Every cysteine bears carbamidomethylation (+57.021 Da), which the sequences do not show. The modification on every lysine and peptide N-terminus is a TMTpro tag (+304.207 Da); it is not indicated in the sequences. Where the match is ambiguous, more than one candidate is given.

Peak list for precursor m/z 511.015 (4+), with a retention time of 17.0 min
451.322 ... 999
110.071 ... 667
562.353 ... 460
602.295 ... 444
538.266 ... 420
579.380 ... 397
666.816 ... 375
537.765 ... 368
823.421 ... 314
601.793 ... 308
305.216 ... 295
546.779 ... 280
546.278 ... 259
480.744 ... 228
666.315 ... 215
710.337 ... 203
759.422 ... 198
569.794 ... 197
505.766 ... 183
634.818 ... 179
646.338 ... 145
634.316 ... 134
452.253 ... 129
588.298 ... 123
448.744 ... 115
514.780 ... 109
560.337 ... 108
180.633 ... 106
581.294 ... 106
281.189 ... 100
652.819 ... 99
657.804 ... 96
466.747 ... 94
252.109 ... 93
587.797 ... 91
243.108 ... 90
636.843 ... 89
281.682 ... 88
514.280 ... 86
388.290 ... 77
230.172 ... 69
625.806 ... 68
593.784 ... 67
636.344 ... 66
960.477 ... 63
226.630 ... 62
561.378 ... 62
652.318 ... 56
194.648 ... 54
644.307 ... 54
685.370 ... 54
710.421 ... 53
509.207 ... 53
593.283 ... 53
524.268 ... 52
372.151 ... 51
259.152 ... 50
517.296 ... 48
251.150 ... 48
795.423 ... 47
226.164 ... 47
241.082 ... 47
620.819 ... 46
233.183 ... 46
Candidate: M[Oxidation]EELHNQEMQK [almost certain, 99%]
Elemental formula: C73[13C]14H143N19[15N]4O28S2 | Monoisotopic mass: 2040.0265 Da | Cleavages seen: 10 of 10 | Observed mass: 2040.031 Da | Order not fixed by the main ion series: none
Marked peaks: imm(H) = 110.071; y1++ = 226.164; int NQ = 243.108; int LH = 251.150; int HN = 252.109; y2-NH3++ = 281.682; cleaved tag = 305.216; int NQE = 372.151; y1 = 451.322; b1 = 452.253; b5++ = 480.744; b2-CH4SO = 517.296; b6++ = 537.765; b6++ isotope = 538.266; y2-NH3 = 562.353; y2 = 579.380; b2 = 581.294; b7-NH3++ = 593.283; b7-NH3++ isotope = 593.784; b7++ = 601.793; b7++ isotope = 602.295; b3-CH4SO = 646.338; b8-NH3++ = 657.804; b8++ = 666.315; b3 = 710.337; y3 = 710.421; b4-CH4SO = 759.422; a4 = 795.423; b4 = 823.421; b5 = 960.477

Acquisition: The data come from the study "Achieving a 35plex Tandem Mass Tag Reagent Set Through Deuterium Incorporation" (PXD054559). Derived from Homo sapiens. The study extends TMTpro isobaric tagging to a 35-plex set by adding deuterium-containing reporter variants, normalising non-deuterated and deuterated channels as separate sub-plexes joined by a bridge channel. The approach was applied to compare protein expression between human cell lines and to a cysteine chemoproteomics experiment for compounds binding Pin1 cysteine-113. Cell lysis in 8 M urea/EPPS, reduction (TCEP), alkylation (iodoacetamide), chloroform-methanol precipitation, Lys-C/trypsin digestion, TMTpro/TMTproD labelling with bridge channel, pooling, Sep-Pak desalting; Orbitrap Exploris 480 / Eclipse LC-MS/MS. Proteolysis: trypsin. Fragmentation was carried out by HCD.